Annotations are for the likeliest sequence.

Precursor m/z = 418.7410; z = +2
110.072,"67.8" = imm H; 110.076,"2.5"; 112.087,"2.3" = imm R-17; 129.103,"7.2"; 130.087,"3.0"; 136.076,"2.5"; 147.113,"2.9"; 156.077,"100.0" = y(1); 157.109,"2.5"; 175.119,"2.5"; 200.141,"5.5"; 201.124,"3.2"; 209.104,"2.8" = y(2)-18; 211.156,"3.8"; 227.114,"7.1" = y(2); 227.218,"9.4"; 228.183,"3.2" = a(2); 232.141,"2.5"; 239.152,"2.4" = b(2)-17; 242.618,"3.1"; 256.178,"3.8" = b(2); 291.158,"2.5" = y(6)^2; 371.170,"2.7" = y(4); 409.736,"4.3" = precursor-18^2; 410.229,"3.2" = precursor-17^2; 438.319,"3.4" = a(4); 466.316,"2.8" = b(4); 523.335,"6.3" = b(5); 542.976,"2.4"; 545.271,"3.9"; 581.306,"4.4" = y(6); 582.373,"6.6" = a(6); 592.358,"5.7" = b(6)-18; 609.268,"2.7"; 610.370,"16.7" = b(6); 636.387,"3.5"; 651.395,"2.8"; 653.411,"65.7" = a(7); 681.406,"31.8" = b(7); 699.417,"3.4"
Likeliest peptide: RVPLGSAH
Reliability: very strong
Modifications: none; Elemental formula: C36H61N13O10; Bond coverage: 5 of 7; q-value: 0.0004; Species: Danio rerio; Observed mass: 835.467 Da

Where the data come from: The sample was prepared from Danio rerio. The enzyme used for digestion was trypsin. The technique used to fragment the peptides was HCD.